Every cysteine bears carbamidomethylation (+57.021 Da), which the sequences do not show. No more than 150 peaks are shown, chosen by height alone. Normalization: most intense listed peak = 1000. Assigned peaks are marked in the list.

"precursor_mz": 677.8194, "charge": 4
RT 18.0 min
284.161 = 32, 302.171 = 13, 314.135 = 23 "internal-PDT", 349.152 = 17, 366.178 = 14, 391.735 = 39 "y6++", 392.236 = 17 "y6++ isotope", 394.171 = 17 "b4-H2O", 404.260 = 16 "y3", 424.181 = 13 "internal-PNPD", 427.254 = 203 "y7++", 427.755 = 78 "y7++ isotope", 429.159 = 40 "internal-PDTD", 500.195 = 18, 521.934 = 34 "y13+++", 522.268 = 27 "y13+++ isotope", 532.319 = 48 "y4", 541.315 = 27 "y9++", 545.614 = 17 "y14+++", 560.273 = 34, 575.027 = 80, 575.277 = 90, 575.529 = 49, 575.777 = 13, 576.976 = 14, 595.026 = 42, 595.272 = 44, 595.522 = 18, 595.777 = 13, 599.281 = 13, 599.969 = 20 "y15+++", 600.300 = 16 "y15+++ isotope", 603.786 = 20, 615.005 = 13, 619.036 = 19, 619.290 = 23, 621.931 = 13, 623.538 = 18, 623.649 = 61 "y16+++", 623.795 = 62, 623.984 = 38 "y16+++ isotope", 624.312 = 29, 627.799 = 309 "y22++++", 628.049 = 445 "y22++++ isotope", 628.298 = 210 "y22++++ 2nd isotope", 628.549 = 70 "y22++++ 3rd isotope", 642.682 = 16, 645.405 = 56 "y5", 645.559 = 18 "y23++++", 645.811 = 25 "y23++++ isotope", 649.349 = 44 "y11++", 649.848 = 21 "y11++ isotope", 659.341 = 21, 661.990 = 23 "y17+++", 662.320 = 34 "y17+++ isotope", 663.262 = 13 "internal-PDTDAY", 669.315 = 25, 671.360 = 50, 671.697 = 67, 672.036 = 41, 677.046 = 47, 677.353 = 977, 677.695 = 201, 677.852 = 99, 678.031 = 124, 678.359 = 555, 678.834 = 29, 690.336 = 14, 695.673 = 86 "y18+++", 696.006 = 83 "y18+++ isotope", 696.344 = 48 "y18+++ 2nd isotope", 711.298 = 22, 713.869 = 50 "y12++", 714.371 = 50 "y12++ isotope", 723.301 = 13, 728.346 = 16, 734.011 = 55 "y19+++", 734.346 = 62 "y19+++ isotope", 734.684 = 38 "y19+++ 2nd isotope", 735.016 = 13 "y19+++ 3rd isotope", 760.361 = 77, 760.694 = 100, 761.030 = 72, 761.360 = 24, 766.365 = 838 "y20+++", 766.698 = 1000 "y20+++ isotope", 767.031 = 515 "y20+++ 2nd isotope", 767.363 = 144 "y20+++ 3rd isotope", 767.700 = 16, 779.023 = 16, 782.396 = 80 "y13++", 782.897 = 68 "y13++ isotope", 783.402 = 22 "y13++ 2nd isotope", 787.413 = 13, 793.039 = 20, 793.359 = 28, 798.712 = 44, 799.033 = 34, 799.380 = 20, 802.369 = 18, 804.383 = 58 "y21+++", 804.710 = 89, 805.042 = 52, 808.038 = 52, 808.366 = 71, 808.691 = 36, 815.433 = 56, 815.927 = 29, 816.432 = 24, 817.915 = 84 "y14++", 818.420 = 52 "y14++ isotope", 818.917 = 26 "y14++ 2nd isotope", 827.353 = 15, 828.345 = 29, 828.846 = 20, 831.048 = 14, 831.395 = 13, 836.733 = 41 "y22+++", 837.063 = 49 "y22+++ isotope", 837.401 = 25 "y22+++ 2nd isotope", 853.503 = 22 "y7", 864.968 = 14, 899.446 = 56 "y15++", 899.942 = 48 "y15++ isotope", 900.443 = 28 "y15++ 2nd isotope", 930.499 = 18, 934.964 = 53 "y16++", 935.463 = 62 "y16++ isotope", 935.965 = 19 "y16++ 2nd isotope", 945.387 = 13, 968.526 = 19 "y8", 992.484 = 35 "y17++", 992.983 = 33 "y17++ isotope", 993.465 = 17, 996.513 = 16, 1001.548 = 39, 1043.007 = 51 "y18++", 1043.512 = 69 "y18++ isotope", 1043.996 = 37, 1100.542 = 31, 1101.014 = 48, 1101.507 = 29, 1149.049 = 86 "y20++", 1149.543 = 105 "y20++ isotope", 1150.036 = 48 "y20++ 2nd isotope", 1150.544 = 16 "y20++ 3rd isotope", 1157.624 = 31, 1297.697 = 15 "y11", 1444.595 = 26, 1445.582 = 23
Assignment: EAPNPDTDAYAHESELDAHLQTKR
Conf.: 99%
Other possibilities: none
Chemical formula: C114H174N34O43
Theoretical neutral mass: 2707.2474 Da
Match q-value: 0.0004
Precursor neutral mass: 2707.248 Da
Termini: one end was not made by the enzyme
Order not fixed by the main ion series: S14-E15, T22-R24

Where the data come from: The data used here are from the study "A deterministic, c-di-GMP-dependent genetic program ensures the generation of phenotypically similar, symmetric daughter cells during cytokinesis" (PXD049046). Material from Myxococcus xanthus was analysed. Sample conditions: material: cells; treatment: biotin 100 µM and cephalexin 35 µg/ml; time: 4 h; medium: 1% CTT liquid medium; extract: streptavidin enrichment of biotinylated proteins, on-bead tryptic digest. Protein cleavage by trypsin. Instrument: Orbitrap Exploris 480 (fragmentation by HCD).